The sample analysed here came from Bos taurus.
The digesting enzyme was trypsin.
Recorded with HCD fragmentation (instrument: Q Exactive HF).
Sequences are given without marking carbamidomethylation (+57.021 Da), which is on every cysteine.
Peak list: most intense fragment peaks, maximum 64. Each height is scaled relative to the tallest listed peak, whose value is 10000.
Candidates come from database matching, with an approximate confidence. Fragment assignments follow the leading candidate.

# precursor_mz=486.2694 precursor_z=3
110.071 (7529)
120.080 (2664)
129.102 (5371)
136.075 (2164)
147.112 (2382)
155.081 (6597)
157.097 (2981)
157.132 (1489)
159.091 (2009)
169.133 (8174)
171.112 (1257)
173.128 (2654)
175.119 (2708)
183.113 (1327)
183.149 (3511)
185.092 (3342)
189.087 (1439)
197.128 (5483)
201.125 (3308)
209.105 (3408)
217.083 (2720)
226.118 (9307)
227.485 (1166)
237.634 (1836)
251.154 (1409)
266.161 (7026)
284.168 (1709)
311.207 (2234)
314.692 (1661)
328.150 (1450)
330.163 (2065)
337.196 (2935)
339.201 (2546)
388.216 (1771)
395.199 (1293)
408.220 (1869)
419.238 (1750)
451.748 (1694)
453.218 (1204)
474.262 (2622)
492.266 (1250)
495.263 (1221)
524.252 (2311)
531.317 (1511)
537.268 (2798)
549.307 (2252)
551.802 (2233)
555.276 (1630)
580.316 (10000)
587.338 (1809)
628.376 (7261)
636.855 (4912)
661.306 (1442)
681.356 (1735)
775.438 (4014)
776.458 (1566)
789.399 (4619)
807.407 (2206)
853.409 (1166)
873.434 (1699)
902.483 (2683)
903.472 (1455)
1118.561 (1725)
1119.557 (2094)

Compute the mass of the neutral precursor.
1455.786 Da, i.e. (m/z − 1.00728) × 3.

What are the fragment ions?
175.119 -> y1 | 388.216 -> y6²⁺ | 495.263 -> y8²⁺ | 551.802 -> y9²⁺ | 580.316 -> y10²⁺ | 636.855 -> y11²⁺ | 185.092 -> b2 | 873.434 -> y7-NH3 | 157.097 -> a2 | 120.080 -> imm(F)

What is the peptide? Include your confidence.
{"SPLGLVDEAFRPR": "near certain, 99%"}

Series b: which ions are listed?
b2.